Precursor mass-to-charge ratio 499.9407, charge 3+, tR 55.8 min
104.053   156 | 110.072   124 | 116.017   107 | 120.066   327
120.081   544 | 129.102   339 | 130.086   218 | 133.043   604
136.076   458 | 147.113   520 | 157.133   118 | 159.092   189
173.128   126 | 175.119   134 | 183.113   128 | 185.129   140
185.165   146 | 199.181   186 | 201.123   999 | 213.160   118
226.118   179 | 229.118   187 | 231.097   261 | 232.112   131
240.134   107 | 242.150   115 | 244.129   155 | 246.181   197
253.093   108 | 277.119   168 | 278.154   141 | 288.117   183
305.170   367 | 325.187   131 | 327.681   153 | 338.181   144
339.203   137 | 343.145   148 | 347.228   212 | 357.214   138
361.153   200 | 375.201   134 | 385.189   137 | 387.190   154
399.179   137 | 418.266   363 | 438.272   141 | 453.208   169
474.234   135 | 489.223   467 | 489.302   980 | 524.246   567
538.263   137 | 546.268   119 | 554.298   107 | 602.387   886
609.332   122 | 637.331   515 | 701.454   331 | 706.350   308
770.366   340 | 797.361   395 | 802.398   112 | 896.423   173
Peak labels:
b2+ 201.123
y5+ 489.302
y6+ 602.387
imm. C(cam) 133.043
b5+ 524.246
y1+ 147.113
b6+ 637.331
b7+ 797.361
y4+ 418.266
y1-H2O+ 129.102
y7+ 701.454
y1-NH3+ 130.086
y3+ 347.228
y2+ 246.181
internal AAT-H2O 226.118
b8+ 896.423
b4+ 453.208
internal AAT 244.129
internal VL-CO 185.165
b3+ 338.181
internal AL 185.129
internal LAAT 357.214
b7++ 399.179
b2-H2O+ 183.113
a2+ 173.128
imm. H 110.072
a6+ 609.332
internal VL 213.160
internal AL-CO 157.133
internal HD 253.093
Call: SIHDALC(cam)VLAATVK (prob. 99%)
Calculated mass: 1496.8021 Da; Intensity explained: 58%; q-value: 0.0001; Species: Psylliodes chrysocephalus; Precursor neutral mass: 1496.800 Da; Stretches of unproven order: S1-I2

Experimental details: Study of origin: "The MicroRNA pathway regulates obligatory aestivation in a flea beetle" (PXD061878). Biological source: Psylliodes chrysocephalus. Protease used: trypsin. The spectra come from Q Exactive, and fragmentation was by HCD.